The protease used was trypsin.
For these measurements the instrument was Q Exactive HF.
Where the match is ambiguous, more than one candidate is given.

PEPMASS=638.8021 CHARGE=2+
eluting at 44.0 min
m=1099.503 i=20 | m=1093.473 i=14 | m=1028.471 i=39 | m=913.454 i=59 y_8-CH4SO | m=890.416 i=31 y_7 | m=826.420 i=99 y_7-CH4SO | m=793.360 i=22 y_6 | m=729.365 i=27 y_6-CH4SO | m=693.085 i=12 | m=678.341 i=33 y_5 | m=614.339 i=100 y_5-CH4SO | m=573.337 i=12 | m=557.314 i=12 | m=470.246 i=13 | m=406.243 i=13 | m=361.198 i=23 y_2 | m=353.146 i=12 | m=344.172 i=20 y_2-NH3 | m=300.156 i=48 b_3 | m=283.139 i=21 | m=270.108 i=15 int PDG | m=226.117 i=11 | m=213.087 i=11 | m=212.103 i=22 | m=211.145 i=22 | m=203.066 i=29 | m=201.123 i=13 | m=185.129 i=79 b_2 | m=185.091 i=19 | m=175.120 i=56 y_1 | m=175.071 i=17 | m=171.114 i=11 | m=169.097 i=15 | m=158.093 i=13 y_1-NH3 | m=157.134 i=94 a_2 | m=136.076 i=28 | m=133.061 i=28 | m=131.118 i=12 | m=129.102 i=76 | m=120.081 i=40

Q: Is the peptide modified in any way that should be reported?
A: Yes; oxidation on M8.

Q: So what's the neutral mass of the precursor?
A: The m/z less the proton mass (1.00728), all multiplied by 2, is 1275.590 Da.

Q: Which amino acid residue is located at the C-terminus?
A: R, arginine.

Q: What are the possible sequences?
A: IADSPDGM[Oxidation]IWR
Certainty: high

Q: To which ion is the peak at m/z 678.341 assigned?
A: That peak, m/z 678.341, is y_5: the last 5 residues (GMIWR), charge 1+.

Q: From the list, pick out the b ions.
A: b2 and b3.

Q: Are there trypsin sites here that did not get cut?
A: No site was missed.

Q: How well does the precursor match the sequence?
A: m/z calculated: 638.8032. Resulting error: -1.7 ppm.